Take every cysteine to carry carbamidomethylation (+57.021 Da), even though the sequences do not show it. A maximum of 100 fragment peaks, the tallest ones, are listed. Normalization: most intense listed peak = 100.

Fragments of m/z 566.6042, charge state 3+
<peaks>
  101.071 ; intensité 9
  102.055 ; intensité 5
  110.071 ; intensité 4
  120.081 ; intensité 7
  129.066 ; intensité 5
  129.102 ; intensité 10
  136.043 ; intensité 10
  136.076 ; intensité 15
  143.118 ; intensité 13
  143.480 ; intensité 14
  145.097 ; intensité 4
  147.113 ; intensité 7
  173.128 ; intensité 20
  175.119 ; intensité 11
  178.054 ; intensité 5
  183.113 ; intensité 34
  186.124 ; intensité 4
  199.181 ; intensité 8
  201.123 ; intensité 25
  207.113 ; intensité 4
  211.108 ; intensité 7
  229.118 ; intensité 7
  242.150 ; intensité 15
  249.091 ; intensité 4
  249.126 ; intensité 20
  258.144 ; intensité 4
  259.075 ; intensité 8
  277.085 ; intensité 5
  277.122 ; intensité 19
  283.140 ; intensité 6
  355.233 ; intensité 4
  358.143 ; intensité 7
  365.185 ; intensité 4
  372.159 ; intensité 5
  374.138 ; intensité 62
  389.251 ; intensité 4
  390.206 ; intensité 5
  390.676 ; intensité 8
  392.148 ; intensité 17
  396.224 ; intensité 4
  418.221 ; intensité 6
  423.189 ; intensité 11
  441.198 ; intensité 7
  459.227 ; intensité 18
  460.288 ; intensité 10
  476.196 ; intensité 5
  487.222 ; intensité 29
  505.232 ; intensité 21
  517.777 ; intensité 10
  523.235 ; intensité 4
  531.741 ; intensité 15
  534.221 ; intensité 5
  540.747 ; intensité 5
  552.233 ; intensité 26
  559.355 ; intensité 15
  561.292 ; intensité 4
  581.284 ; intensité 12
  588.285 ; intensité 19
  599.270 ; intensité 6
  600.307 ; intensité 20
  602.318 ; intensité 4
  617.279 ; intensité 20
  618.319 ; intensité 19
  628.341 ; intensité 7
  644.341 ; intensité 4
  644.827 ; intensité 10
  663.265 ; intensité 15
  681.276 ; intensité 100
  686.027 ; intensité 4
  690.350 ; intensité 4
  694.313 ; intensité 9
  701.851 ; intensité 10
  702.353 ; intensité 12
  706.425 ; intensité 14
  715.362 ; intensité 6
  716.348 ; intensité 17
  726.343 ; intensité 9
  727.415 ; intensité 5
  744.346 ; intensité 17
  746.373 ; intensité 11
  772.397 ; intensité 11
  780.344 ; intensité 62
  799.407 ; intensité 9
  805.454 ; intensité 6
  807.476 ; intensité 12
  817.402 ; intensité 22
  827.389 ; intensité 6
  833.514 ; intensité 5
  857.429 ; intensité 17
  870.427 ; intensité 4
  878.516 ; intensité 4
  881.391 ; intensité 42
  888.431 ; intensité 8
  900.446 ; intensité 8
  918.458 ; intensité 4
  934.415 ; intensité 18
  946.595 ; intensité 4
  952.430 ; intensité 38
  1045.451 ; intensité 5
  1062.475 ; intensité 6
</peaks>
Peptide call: EVM[Dioxidation]LLQATVEEM[Oxidation]EK 0.90
Mods: dioxidation on M3 and oxidation on M12
Molecular formula: C70H120N16O28S2
Calculated mass: 1696.7899 Da
Matched intensity: 63%
Cleavages seen: 11 of 13
Protein match: Mitotic chromosome and X-chromosome-associated protein mix-1 (mix-1, Q09591)
Location: 833-846
Precursor neutral mass: 1696.791 Da
Stretches of unproven order: E1-V2, M12-E13
Fragment assignments:
y(5) 681.276
b(3)-18 374.138
y(6) 780.344
y(7) 881.391
y(8) 952.430
b(4)-18 487.222
y(4) 552.233
a(2) 201.123
b(4) 505.232
b(5)-18 600.307
y(5)-64 617.279
int(M[Dioxidation]L-28) 249.126
b(5) 618.319
y(10)-18^2+ 588.285
int(M[Dioxidation]L) 277.122
y(8)-18 934.415
y(6)-64 716.348
b(3) 392.148
y(9)-18^2+ 531.741
int(LQ) 242.150
y(5)-18 663.265
y(3) 423.189
b(6) 746.373
y(11)-18^2+ 644.827
y(1)-18 129.102
imm Q 101.071
b(7)-18 799.407
y(12)-18^2+ 726.343
b(8)-18 900.446
int(EM[Oxidation]-18) 259.075
y(8)-64 888.431
y(6)^2+ 390.676
b(2) 229.118
y(1) 147.113
y(7)^2+ 441.198
b(2)-18 211.108
y(9)-18 1062.475
int(EM[Oxidation]) 277.085
int(M[Dioxidation]LL) 390.206
y(9)^2+ 540.747
a(1) 102.055
y(4)-18 534.221
b(8) 918.458
int(EM[Oxidation]-28) 249.091
y(2)-18 258.144
int(LLQ) 355.233

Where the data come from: The sample originates from Caenorhabditis elegans. The sample: treatment: BS3 cross-linking; dose: 0.5 mM BS3; extract: in-gel trypsin digest of cross-linked bands. Peptides were generated by digestion with trypsin. For these measurements the instrument was Orbitrap Ascend.